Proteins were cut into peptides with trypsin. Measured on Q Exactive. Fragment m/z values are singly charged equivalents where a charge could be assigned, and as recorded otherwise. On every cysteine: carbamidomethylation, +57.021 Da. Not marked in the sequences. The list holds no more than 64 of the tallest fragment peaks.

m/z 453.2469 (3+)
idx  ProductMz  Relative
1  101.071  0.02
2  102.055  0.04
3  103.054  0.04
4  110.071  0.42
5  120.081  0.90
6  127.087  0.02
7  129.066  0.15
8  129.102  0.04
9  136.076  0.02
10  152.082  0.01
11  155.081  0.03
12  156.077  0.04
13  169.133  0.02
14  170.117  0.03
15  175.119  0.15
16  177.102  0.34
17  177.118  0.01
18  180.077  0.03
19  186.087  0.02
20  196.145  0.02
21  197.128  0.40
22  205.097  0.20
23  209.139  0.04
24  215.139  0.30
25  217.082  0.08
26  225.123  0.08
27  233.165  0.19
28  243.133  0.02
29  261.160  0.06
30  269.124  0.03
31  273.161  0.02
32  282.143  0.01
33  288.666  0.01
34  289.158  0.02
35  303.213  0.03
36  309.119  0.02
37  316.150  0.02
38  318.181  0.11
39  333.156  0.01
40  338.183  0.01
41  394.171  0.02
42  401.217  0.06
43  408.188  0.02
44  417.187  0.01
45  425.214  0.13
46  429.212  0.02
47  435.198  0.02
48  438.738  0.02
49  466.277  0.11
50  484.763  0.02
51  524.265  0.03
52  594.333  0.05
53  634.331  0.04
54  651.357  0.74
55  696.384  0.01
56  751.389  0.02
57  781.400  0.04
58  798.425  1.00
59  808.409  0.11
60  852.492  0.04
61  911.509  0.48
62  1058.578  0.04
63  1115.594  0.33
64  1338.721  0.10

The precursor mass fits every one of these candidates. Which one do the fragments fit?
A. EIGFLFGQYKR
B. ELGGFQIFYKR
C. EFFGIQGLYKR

Best fit: A
Matching b and y ions: 10 for A, 6 for B and 3 for C.

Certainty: firm, 99%
Matched peaks: 175.119: y1+, 303.213: y2+, 466.277: y3+, 594.333: y4+, 651.357: y5+, 798.425: y6+, 911.509: y7+, 1058.578: y8+, 1115.594: y9+, 243.133: b2+, 289.158: y4-NH3++, 634.331: y5-NH3+, 781.400: y6-NH3+, 225.123: b2-H2O+, 282.143: b3-H2O+, 429.212: b4-H2O+, 102.055: a1+, 215.139: a2+, 177.102: int. GF-CO, 186.087: int. GQ, 205.097: int. GF, 233.165: int. FL-CO, 261.160: int. FL, 318.181: int. IGF, 333.156: int. FGQ, 101.071: Imm-Q, 120.081: Imm-F, 136.076: Imm-Y